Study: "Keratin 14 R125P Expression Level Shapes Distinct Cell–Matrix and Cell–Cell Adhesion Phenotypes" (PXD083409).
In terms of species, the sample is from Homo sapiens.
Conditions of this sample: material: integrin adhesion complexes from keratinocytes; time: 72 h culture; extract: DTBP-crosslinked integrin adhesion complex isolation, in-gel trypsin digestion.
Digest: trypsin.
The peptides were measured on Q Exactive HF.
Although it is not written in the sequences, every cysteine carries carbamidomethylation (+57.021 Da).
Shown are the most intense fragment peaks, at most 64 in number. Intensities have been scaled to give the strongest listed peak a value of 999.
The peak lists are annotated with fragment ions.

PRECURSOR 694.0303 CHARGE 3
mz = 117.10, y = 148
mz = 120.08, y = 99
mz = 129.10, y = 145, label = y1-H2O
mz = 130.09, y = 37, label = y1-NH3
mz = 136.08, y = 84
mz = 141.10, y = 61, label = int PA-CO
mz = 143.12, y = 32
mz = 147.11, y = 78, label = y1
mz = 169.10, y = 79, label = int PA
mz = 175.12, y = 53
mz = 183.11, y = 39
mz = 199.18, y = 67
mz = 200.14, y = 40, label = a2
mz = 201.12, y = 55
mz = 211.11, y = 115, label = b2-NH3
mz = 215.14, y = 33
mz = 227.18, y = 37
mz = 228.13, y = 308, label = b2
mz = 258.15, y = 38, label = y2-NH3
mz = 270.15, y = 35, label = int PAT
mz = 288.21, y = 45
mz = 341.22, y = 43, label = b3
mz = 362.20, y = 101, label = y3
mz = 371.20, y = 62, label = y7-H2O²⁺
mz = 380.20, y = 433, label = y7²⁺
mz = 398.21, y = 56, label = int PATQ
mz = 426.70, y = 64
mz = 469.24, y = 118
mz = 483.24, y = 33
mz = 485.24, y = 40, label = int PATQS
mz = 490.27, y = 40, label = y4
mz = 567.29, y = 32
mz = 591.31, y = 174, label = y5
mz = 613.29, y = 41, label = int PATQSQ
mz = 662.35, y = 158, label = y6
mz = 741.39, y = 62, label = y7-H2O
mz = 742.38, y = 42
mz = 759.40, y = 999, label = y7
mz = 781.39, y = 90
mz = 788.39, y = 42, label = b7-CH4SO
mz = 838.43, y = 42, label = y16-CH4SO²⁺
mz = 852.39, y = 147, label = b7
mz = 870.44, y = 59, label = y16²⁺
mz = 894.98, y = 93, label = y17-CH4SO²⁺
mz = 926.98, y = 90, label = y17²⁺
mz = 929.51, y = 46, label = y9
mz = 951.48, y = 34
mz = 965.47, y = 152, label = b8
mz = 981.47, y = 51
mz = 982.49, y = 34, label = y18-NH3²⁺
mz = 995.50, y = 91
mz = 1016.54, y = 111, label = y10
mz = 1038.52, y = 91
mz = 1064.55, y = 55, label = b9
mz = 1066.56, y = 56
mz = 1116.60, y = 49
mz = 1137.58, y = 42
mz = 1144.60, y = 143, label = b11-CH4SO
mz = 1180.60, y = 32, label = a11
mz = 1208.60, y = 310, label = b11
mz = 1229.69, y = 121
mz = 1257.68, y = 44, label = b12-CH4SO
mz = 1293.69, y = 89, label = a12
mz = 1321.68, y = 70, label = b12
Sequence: VQLNLM[+15.9949]DLVSGIPATQSQK with a sodium ion in place of a proton (+21.982 Da) (unlocalised)
Conf.: 0.90
Other possibilities: none
Precursor neutral mass: 2079.069 Da